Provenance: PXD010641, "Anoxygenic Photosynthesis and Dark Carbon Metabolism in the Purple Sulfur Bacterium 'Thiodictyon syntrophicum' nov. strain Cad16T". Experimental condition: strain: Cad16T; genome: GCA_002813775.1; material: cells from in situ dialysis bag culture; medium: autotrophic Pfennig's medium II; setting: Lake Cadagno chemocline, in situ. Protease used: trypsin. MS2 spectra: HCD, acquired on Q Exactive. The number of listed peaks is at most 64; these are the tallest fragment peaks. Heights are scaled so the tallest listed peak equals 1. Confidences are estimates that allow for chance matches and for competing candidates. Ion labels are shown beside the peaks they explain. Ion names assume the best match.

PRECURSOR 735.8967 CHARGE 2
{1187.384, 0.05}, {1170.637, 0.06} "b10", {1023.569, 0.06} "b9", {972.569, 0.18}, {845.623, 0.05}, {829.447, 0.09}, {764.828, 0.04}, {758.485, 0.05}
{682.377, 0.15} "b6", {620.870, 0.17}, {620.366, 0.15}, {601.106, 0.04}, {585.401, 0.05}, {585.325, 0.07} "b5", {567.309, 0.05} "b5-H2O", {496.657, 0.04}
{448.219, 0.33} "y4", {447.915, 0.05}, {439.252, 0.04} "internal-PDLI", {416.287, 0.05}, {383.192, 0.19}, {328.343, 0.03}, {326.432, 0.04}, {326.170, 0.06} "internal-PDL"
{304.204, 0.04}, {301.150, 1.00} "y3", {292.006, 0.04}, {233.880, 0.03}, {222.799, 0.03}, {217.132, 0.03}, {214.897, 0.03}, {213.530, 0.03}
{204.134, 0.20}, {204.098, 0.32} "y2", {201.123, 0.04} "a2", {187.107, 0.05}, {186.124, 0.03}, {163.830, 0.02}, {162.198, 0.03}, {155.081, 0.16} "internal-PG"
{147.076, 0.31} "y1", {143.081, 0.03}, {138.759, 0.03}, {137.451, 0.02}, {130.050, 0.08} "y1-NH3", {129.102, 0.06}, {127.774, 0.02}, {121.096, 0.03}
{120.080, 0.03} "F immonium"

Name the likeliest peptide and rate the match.
EVIKDPDLIFPGQ, 99%